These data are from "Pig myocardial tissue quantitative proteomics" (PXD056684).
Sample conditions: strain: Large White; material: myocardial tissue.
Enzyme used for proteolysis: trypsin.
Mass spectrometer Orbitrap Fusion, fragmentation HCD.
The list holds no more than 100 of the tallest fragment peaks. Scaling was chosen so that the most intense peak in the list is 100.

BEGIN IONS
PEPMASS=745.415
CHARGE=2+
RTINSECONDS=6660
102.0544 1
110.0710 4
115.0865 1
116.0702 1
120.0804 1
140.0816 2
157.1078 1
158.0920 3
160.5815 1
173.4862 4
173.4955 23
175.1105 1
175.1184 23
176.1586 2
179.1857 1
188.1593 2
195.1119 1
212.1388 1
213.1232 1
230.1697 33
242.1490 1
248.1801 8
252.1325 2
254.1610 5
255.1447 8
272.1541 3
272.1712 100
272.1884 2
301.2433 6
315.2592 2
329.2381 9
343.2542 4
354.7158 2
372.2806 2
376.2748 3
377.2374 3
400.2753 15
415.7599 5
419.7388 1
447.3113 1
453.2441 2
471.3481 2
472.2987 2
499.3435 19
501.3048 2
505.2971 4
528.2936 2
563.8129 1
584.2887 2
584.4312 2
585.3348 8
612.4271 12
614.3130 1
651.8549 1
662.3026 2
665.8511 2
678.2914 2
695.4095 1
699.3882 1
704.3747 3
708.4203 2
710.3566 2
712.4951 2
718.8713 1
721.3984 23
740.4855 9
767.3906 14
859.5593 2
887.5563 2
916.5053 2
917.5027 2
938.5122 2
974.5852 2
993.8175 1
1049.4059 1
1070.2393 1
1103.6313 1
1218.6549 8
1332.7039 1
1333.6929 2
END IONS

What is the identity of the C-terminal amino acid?
Residue: arginine (R).

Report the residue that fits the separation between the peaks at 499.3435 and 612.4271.
Gap 113.0836: leucine or isoleucine (L/I), residue mass 113.0841.

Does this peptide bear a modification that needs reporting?
Yes, a TMT 6/10/11-plex tag on the N-terminus.

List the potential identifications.
  [+229.1629]-VAVIQFSEDPR 0.99

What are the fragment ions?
{"272.1712": "y2", "230.1697": "whole tag", "175.1184": "y1", "499.3435": "b3", "400.2753": "b2", "612.4271": "b4", "740.4855": "b5", "329.2381": "b1", "1218.6549": "b9", "255.1447": "y2-NH3", "301.2433": "a1", "254.1610": "y2-H2O", "158.0920": "y1-NH3", "471.3481": "a3", "887.5563": "b6", "372.2806": "a2", "859.5593": "a6", "974.5852": "b7", "712.4951": "a5", "584.4312": "a4", "1103.6313": "b8", "120.0804": "imm F", "242.1490": "internal IQ", "157.1078": "y1-H2O", "102.0544": "imm E"}